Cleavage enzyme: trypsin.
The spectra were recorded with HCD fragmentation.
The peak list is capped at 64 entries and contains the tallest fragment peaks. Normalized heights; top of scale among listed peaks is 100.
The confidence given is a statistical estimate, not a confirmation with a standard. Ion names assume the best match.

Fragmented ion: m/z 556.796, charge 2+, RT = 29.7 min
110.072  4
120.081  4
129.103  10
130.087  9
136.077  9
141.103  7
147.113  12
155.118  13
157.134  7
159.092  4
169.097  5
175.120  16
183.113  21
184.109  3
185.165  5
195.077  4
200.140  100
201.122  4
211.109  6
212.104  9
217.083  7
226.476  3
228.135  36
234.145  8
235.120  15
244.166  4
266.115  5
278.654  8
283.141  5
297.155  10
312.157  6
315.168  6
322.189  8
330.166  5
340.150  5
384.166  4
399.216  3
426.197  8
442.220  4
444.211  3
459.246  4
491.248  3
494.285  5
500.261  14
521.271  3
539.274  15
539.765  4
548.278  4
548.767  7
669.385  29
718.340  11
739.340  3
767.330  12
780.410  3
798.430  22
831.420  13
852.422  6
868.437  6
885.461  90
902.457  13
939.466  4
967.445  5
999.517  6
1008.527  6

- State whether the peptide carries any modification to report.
  No, none.

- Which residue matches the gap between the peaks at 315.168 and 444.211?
  The residue matching the gap of 129.043 is glutamate (E), residue mass 129.043.

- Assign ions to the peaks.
  175.120: y1; 322.189: y2; 459.246: y3; 278.654: y4^2; 669.385: y5; 798.430: y6; 885.461: y7; 228.135: b2; 315.168: b3; 444.211: b4; 442.220: y3-NH3; 868.437: y7-NH3; 211.109: b2-NH3; 297.155: b3-H2O; 426.197: b4-H2O; 200.140: a2; 183.113: internal LS-H2O; 201.122: internal LS; 217.083: internal SE; 235.120: internal PH; 312.157: internal LSE-H2O; 330.166: internal LSE; 110.072: Imm-H; 120.081: Imm-F

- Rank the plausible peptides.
  NLSEIPHFR [very high, 99%]

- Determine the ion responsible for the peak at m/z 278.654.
  m/z 278.654 is identified as y4^2, representing the last 4 residues (PHFR), charge 2+.

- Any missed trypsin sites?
  None.

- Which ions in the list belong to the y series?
  y1, y2, y3, y4, y5, y6 and y7.

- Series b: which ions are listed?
  b2, b3 and b4.